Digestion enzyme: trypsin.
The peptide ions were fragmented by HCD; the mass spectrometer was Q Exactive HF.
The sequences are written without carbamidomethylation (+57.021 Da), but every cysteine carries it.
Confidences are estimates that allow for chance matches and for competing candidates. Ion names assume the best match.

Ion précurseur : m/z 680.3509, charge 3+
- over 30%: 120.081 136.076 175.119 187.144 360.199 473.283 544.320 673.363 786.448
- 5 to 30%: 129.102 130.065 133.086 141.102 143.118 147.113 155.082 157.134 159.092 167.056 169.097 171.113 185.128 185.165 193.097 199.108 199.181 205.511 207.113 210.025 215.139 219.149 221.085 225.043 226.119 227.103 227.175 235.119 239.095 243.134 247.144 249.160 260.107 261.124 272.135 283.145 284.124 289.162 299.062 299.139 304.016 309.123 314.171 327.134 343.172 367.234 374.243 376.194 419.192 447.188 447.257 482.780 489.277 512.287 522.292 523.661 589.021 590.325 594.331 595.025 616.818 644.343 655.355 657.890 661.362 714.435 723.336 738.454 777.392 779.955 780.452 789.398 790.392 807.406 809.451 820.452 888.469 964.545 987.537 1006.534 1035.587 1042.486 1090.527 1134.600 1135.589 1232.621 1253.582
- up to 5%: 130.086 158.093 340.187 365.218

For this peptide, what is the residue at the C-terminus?
It is arginine (R).

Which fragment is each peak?
ion	m/z
y1 +R	175.119
y2 +N	289.162
y3 +A	360.199
y4 +L	473.283
y5 +A	544.320
y6 +E	673.363
y7 +L	786.448
y9 +GY	1006.534
y11 +PE	1232.621
y11^2+	616.818
b2 +LG	171.113
b6	644.343
b7 +Y	807.406
b10 +PEG	1090.527
b11 +Y	1253.582
y1-17	158.093
y2-17	272.135
y3-17	343.172
y6-18	655.355
b4-18	367.234
b7-18	789.398
a2	143.118
int(AL-28)	157.134
int(AL)	185.128
int(LT-28)	187.144
int(PE-28)	199.108
int(LT)	215.139
int(PE)	227.103
int(LE)	243.134
int(MQ)	260.107
int(YP)	261.124
int(PEG)	284.124
int(LEA)	314.171
int(YPEG)	447.188
immonium Y	136.076

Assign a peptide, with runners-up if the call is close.
  LGLTMQYPEGYLEALANR (confidence 0.99)

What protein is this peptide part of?
E3 ubiquitin-protein ligase UHRF1 (UHRF1, Q96T88), residues 601 to 618.

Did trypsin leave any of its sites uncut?
The peptide contains none.

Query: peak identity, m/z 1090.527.
You are looking at b10 at m/z 1090.527, which corresponds to the first 10 residues (LGLTMQYPEG), charge 1+.